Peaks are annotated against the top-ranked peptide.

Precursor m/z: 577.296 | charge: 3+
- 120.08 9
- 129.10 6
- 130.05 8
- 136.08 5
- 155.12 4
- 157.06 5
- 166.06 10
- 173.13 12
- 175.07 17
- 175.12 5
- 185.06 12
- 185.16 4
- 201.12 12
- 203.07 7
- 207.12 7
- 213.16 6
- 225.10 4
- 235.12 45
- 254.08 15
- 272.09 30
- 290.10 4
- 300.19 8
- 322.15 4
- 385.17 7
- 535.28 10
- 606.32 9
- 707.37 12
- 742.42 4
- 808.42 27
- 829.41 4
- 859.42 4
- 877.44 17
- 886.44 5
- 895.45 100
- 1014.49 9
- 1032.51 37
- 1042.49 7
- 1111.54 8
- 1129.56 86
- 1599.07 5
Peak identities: 175.12 = y1 | 535.28 = y5 | 606.32 = y6 | 707.37 = y7 | 808.42 = y8 | 895.45 = y9 | 1032.51 = y10 | 1129.56 = y11 | 203.07 = b2 | 290.10 = b3 | 877.44 = y9-H2O | 1014.49 = y10-H2O | 1111.54 = y11-H2O | 185.06 = b2-H2O | 272.09 = b3-H2O | 385.17 = b4-H2O | 175.07 = a2 | 173.13 = SL-CO internal | 185.16 = LV-CO internal | 201.12 = SL internal | 207.12 = PH-CO internal | 213.16 = LV internal | 225.10 = HS internal | 235.12 = PH internal | 300.19 = SLV internal
Top hit: DSSLVVPHSTTASTTAR
ID confidence: 0.99
Not ruled out: n/a
Modifications: none; Calculated monoisotopic mass: 1728.8642 Da; Explained intensity: 84%; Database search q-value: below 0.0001; Neutral mass: 1728.866 Da

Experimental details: The sample material stems from Schistosoma mansoni. Recorded for this sample: material: esophageal fragment; time: adult, 45 days after mouse infection. The protein sample was treated with trypsin for digestion.